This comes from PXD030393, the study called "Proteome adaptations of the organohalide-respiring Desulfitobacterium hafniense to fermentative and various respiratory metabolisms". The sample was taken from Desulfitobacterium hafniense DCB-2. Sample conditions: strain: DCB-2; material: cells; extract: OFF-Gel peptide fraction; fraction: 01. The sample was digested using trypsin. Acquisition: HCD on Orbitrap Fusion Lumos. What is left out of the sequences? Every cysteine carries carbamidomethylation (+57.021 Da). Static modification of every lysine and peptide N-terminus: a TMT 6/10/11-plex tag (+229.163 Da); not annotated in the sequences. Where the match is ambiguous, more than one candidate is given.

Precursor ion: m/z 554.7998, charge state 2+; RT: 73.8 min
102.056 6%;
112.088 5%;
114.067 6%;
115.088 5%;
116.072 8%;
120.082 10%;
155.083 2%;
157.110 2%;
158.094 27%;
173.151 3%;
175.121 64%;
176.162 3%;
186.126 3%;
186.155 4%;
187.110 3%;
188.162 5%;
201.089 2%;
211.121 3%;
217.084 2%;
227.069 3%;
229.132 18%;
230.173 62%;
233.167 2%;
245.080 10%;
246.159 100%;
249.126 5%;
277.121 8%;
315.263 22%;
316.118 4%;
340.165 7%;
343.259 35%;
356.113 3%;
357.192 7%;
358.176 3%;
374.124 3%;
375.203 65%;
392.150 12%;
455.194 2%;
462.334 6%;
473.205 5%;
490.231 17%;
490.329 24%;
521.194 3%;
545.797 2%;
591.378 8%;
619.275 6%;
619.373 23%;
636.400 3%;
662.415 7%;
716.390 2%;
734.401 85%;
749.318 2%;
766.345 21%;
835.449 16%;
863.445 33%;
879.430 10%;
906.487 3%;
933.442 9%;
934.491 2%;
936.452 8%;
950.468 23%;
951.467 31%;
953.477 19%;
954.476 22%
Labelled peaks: y_1 +R 175.12, y_2 +A 246.16, y_3 +E 375.20, y_4 +D 490.23, y_5 +E 619.28, y_6 +F 766.35, b_1 +L 343.26, b_2 +F 490.33, b_3 +E 619.37, b_4 +D 734.40, b_5 +E 863.45, b_6 +A 934.49, y_1-H2O 157.11, y_1-NH3 158.09, y_2-NH3 229.13, y_3-H2O 357.19, y_3-NH3 358.18, y_4-NH3 473.21, y_6-NH3 749.32, b_4-H2O 716.39, a_1 315.26, a_2 462.33, a_3 591.38, a_5 835.45, a_6 906.49, parent-H2O++ 545.80, EA internal 201.09, ED-CO internal 217.08, ED-H2O internal 227.07, ED internal 245.08, FE-CO internal 249.13, FE internal 277.12, DEA internal 316.12, EDE-H2O internal 356.11, EDE internal 374.12, FED internal 392.15, FEDE internal 521.19, E immonium 102.06, R-NH3 immonium 112.09, F immonium 120.08, intact tag 230.17
Candidate sequences:
  LFEDEAR	very high
Chemical formula: C46[13C]4H78N11[15N]O16
Monoisotopic mass: 1107.5763 Da
Explained intensity: 80%
Bonds covered: 6 of 6
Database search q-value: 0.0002
Protein: GMP synthase [glutamine-hydrolyzing] (guaA, B8FNW7)
Organism: Desulfitobacterium hafniense
Neutral mass: 1107.585 Da
Residues the ladder does not order: none